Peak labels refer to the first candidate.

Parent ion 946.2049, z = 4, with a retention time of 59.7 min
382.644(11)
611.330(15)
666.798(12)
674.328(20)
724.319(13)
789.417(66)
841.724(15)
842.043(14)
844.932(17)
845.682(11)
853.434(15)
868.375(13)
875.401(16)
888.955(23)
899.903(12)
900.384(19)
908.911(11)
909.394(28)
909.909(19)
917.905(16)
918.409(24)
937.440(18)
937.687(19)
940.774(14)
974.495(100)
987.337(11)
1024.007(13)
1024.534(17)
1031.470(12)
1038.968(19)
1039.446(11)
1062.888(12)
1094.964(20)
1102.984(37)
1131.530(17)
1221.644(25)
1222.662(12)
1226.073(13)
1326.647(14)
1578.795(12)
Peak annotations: 1221.644 y(11) | 611.330 y(11)(2+) | 789.417 y(15)(2+) | 853.434 y(16)(2+) | 888.955 y(17)(2+) | 974.495 y(19)(2+) | 1024.007 y(20)(2+) | 674.328 b(6) | 1131.530 b(12) | 666.798 b(14)(2+) | 724.319 b(15)(2+) | 868.375 b(18)(2+) | 917.905 b(19)(2+) | 1038.968 b(22)(2+) | 1102.984 b(23)(2+) | 844.932 y(16)-NH3(2+) | 908.911 b(19)-H2O(2+) | 909.394 b(19)-NH3(2+) | 918.409 b(19)(2+) iso1
Interpretation: NRNAAFGQSGGANSDSNSVGNAQPTSAPSVESHPVLEK
Probability correct: 90%
Mass error: +5.7 ppm | Explained intensity: 62% | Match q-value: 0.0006 | Precursor neutral mass: 3780.790 Da | Residues whose order the peaks leave open: N1-F6, G7-A12, N13-S14, S16-S18, G20-N21, P24-A27, P28-K38

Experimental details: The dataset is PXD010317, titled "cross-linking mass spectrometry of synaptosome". Sample: Mus musculus. The sample: run type: fraction series; strain: C57BL/6; material: cerebellum; extract: synaptosome fraction; treatment: DSSO cross-linking; fraction: SCX fraction 17. The proteins were cleaved with trypsin. Mass spectrometer LTQ Orbitrap Elite, fragmentation CID.